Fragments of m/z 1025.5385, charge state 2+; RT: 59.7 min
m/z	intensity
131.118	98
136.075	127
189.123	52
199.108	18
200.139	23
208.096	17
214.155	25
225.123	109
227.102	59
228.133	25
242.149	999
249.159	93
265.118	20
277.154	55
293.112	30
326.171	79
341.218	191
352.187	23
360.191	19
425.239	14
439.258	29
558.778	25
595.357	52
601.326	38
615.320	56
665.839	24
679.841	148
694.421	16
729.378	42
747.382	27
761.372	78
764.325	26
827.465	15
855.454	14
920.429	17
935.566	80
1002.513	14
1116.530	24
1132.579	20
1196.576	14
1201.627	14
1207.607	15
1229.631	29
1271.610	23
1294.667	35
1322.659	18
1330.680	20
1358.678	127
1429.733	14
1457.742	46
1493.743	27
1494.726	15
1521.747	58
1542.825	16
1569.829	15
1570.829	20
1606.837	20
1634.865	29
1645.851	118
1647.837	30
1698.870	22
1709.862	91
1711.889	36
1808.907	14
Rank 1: IQVPEVLRPYM[Oxidation]GGLEYIG - 90%
Formula: C94H148N22O27S
Share of listed intensity explained: 66%
Backbone bonds with an ion: 7 of 17
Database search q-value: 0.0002
Peak identities: Y immonium = 136.075 | y2 = 189.123 | int(PE-CO) = 199.108 | int(QV-CO) = 200.139 | a2 = 214.155 | b2-NH3 = 225.123 | int(PE) = 227.102 | int(QV) = 228.133 | b2 = 242.149 | int(YI-CO) = 249.159 | int(EY-CO) = 265.118 | int(YI) = 277.154 | int(EY) = 293.112 | int(VPE) = 326.171 | b3 = 341.218 | y3 = 352.187 | int(VPEV) = 425.239 | int(PEVL) = 439.258 | int(PEVLR) = 595.357 | b8 = 935.566 | y11-CH4SO = 1207.607 | y11 = 1271.610 | b14 = 1569.829 | b14 iso1 = 1570.829 | y15-CH4SO = 1645.851 | b15 = 1698.870 | y15 = 1709.862 | y16 = 1808.907

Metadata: Proteolytic enzyme: trypsin. For these measurements the instrument was Q Exactive and fragmentation was done by HCD.